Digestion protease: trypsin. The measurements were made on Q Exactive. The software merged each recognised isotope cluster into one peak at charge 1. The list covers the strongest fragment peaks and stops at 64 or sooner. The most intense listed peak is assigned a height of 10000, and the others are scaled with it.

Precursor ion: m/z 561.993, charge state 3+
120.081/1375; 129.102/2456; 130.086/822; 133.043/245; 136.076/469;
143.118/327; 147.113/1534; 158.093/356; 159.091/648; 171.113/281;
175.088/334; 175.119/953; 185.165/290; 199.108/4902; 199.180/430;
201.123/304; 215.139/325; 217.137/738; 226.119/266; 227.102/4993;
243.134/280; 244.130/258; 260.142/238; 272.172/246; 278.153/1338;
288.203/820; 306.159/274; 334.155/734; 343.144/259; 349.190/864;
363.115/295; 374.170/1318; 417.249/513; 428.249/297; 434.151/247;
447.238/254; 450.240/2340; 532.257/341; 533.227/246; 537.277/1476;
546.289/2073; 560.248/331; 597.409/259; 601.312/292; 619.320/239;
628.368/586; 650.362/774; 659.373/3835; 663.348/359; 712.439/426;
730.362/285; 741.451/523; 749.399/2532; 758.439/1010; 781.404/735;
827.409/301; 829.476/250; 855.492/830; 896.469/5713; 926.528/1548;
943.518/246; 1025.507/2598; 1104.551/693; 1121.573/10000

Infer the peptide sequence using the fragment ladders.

Taking the precursor at m/z 561.993 with its charge of 3+, we get a neutral mass of 1682.957 Da.

Take water plus a proton (19.018) as the start and read the y series from the C-terminus:
y1 175.119: +156.101 = R
y2 288.203: +113.084 = L/I
y3 417.249: +129.046 = E
y4 546.289: +129.040 = E
y5 659.373: +113.084 = L/I
y6 758.439: +99.066 = V
y7 829.476: +71.037 = A
y8 943.518: +114.042 = N
Remaining mass between the last y ion and MH+: 740.45 = an open gap

Start at 1.007 (a proton) and follow the b series from the N-terminus:
b? 628.368: +627.361 = an open gap
b? 741.451: +113.083 = L/I
b? 855.492: +114.041 = N
b? 926.528: +71.036 = A

Reading, N- to C-terminus: [627.361 Da]LNAVLEELR (unresolved stretches are given as masses). I and L are not distinguished.

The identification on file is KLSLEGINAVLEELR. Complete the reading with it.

The gap of 627.361 is KLSLEG, calculated 627.359.
Total: 1682.957 Da calculated, 1682.957 Da from the precursor.

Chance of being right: 99%
Peak annotations: 175.119 is y1 | 288.203 is y2 | 417.249 is y3 | 546.289 is y4 | 659.373 is y5 | 758.439 is y6 | 829.476 is y7 | 943.518 is y8 | 628.368 is b6 | 741.451 is b7 | 855.492 is b8 | 428.249 is b8²⁺ | 926.528 is b9 | 158.093 is y1-NH3